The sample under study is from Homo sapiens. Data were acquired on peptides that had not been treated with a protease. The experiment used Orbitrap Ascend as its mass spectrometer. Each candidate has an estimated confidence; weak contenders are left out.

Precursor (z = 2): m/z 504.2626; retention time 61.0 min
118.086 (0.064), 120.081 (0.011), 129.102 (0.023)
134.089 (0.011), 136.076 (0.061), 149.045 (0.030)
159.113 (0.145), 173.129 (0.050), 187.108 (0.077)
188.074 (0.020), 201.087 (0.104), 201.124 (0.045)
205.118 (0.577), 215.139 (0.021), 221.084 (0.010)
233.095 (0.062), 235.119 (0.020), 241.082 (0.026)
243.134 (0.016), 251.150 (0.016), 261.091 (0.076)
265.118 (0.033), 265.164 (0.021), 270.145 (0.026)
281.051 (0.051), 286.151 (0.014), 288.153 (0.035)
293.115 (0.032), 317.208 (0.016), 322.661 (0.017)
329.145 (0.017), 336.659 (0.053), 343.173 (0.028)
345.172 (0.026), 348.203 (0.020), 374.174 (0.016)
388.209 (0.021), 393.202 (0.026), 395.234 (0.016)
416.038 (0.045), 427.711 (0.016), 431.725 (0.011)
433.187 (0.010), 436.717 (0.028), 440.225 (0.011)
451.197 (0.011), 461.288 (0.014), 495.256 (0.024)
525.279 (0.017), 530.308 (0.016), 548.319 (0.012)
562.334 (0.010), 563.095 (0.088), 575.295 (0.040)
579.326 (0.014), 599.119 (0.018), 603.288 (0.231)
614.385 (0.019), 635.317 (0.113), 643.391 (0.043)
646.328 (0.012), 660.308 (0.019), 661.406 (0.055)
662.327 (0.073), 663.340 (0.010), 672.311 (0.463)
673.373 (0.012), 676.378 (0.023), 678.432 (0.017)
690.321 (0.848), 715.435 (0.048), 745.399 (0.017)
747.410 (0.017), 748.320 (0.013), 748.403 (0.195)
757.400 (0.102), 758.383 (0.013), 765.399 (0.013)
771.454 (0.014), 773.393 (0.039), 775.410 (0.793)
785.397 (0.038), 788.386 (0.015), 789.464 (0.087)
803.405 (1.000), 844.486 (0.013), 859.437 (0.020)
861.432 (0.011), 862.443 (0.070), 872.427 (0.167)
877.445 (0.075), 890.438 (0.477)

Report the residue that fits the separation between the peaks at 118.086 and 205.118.
The gap is 87.032, which matches serine (S), residue mass 87.032.

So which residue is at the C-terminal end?
Valine, symbol V.

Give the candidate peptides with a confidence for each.
REGPYSISV (firm)

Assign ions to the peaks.
118.086 [y1] | 136.076 [Y immonium] | 173.129 [int SI-28] | 187.108 [y2-18] | 201.124 [int SI] | 205.118 [y2] | 270.145 [int SIS-18] | 286.151 [b2] | 288.153 [int SIS] | 336.659 [b6-18^2] | 343.173 [b3] | 393.202 [b7-18^2] | 436.717 [b8-18^2] | 440.225 [b4] | 495.256 [precursor-18^2] | 575.295 [a5] | 603.288 [b5] | 662.327 [a6] | 672.311 [b6-18] | 690.321 [b6] | 775.410 [a7] | 785.397 [b7-18] | 803.405 [b7] | 862.443 [a8] | 872.427 [b8-18] | 890.438 [b8]
Looks chimeric with: MEIMTREV/2 at m/z 504.75, with 261.091 [b2] | 374.174 [b3] | 635.317 [y5] | 748.403 [y6] | 877.445 [y7]